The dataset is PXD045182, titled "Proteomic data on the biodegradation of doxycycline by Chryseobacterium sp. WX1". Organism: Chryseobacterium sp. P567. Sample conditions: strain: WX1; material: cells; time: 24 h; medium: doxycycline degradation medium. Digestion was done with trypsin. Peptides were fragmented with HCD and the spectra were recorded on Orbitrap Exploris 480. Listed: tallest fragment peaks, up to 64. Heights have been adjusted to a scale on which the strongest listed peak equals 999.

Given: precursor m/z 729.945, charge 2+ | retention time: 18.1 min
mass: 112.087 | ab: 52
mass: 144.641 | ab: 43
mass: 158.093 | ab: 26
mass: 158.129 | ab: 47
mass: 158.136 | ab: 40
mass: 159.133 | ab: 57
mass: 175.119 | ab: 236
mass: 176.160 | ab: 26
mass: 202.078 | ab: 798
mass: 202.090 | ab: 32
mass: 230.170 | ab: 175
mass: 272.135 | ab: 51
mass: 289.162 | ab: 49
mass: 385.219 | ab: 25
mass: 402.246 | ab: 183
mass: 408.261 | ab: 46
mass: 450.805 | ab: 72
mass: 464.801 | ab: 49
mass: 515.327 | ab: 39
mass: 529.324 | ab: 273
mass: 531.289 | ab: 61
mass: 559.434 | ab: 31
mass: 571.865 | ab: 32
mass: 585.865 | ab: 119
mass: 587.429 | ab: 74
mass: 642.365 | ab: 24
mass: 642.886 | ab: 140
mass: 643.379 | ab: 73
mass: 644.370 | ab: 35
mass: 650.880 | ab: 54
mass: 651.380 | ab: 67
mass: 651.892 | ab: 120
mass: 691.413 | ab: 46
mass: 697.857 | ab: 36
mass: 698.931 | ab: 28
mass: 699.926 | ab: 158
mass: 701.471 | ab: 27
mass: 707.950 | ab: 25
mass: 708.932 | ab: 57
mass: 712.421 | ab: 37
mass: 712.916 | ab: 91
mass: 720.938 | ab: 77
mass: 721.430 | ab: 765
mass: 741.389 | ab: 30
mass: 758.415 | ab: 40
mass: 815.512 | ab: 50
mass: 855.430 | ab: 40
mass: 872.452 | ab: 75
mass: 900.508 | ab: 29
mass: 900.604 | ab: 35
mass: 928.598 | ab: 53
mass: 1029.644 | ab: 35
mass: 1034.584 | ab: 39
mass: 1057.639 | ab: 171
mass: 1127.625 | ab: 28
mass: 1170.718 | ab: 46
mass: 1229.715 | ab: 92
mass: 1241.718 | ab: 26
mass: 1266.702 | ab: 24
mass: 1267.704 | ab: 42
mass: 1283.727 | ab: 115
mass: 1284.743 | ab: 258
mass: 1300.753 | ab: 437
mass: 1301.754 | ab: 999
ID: [+229.1629]-K[+229.1629]NNIELNR
Est. probability: 99%
Runners-up: nothing close
Modifications: a TMT 6/10/11-plex tag on the N-terminus and a TMT 6/10/11-plex tag on K1
Formula: C57[13C]8H113N17[15N]2O18
Calculated monoisotopic mass: 1457.8720 Da
Cleavages seen: 7 of 7
Observed mass: 1457.875 Da
Peaks accounted for: y1+ = 175.12, y2+ = 289.16, y3+ = 402.25, y4+ = 531.29, y5+ = 644.37, y6+ = 758.42, y7+ = 872.45, b1+ = 587.43, b2+ = 701.47, b3+ = 815.51, b4+ = 928.60, b4++ = 464.80, b5+ = 1057.64, b5++ = 529.32, b6+ = 1170.72, b6++ = 585.87, b7++ = 642.89, y1-NH3+ = 158.09, y2-NH3+ = 272.14, y3-NH3+ = 385.22, y6-NH3+ = 741.39, y7-NH3+ = 855.43, a1+ = 559.43, a4+ = 900.60, a5+ = 1029.64, precursor-H2O++ = 720.94, precursor-NH3++ = 721.43, imm(R-NH3) = 112.09, intact tag = 230.17